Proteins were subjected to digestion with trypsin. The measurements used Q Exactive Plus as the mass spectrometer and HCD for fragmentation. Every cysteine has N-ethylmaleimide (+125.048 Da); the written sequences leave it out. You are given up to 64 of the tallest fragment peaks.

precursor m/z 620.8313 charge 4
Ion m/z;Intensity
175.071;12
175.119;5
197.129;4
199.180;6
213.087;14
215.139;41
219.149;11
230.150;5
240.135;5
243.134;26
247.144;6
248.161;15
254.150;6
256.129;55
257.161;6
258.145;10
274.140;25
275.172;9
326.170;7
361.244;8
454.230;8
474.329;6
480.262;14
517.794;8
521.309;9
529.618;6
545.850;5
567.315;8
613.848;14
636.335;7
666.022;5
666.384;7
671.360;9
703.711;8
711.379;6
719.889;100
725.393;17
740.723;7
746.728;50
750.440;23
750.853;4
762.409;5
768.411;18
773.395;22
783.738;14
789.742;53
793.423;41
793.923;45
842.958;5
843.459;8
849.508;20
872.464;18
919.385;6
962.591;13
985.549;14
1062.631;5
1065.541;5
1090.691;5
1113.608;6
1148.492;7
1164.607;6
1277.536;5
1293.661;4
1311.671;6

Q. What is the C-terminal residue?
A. Residue: lysine (K).

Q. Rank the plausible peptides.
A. IEELM[+15.9949]REDQTEKLVFEILTK (confidence 0.99)

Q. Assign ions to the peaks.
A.
| m/z | ion |
|---|---|
| 215.139 | a2 |
| 230.150 | y2-H2O |
| 243.134 | b2 |
| 248.161 | y2 |
| 361.244 | y3 |
| 474.329 | y4 |
| 545.850 | y9 2+ |
| 666.022 | y16 3+ |
| 703.711 | y17 3+ |
| 746.728 | y18 3+ |
| 750.440 | y6 |
| 750.853 | b12-H2O 2+ |
| 789.742 | y19 3+ |
| 849.508 | y7 |
| 962.591 | y8 |
| 1090.691 | y9 |
Looks chimeric with: SSVFPDLQLVHDFVQK (3+, m/z 620.33): b2 175.071, b3 274.140, y2 275.172, y4 521.309, y5 636.335, y6 773.395, y7 872.464, y8 985.549, y9 1113.608